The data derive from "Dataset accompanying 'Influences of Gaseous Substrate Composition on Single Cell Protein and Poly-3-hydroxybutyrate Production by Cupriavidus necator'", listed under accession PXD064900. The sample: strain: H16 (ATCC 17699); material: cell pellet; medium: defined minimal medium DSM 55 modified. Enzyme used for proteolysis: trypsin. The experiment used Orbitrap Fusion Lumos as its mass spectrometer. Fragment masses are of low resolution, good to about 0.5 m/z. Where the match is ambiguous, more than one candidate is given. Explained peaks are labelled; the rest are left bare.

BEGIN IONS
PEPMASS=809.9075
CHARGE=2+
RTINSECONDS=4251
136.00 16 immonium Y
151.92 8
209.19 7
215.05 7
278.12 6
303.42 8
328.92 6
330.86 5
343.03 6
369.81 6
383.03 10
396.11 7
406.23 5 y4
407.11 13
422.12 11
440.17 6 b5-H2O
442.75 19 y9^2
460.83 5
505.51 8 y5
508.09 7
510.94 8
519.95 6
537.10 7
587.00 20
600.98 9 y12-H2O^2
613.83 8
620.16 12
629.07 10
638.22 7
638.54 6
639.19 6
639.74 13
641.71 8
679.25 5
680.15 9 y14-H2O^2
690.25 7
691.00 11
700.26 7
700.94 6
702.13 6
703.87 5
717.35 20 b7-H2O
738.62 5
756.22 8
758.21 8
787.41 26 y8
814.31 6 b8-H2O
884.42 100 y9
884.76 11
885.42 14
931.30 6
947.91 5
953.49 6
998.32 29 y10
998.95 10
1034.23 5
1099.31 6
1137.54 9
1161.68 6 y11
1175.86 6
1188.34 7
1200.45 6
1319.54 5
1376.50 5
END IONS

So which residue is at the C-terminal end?
K (lysine).

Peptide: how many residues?
Length: 16 residues.

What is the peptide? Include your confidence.
ELGTGYNPPNAVSATK
Posterior probability: 0.99
Also possible: nothing close

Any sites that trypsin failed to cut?
It has none.

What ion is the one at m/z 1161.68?
Identity of m/z 1161.68: y11 - the last 11 residues (YNPPNAVSATK), charge 1+.

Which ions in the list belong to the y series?
y4, y5, y8, y9, y10 and y11.

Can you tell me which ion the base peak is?
Assignment for m/z 884.42: y9, i.e. the last 9 residues (PPNAVSATK), charge 1+.